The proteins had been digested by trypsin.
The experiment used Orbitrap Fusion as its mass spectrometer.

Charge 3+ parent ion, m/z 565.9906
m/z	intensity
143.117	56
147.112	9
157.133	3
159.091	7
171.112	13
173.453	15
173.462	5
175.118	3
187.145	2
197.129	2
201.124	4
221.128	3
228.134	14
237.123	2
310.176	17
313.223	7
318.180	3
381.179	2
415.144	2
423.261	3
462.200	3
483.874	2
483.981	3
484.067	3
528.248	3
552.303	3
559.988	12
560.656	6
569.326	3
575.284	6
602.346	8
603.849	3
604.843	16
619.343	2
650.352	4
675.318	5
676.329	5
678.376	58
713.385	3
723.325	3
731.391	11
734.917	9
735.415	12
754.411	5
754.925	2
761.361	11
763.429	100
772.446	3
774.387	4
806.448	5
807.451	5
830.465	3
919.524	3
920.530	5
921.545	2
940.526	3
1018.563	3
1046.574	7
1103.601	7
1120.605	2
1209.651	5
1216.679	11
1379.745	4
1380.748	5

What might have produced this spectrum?
GLGLFANIRPAYLYK (prob. 0.99)

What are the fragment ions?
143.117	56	a2
147.112	9	y1
157.133	3	?
159.091	7	?
171.112	13	b2
173.453	15	?
173.462	5	?
175.118	3	?
187.145	2	?
197.129	2	?
201.124	4	?
221.128	3	?
228.134	14	b3
237.123	2	?
310.176	17	y2
313.223	7	?
318.180	3	int GLF
381.179	2	?
415.144	2	?
423.261	3	y3
462.200	3	?
483.874	2	?
483.981	3	?
484.067	3	?
528.248	3	?
552.303	3	?
559.988	12	p-H2O+++
560.656	6	?
569.326	3	y9++
575.284	6	?
602.346	8	?
603.849	3	?
604.843	16	y10++
619.343	2	?
650.352	4	?
675.318	5	?
676.329	5	?
678.376	58	y11++
713.385	3	?
723.325	3	?
731.391	11	?
734.917	9	y12++
735.415	12	y12++ 13C
754.411	5	y6
754.925	2	?
761.361	11	?
763.429	100	y13++
772.446	3	?
774.387	4	?
806.448	5	?
807.451	5	?
830.465	3	?
919.524	3	?
920.530	5	?
921.545	2	?
940.526	3	?
1018.563	3	?
1046.574	7	?
1103.601	7	?
1120.605	2	y9-NH3
1209.651	5	?
1216.679	11	?
1379.745	4	?
1380.748	5	?

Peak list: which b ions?
b2 and b3.

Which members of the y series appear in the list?
y1, y2, y3, y6, y9, y10, y11, y12 and y13.

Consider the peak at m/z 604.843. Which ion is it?
m/z 604.843 is assigned as y10++, that is, the last 10 residues (ANIRPAYLYK), charge 2+.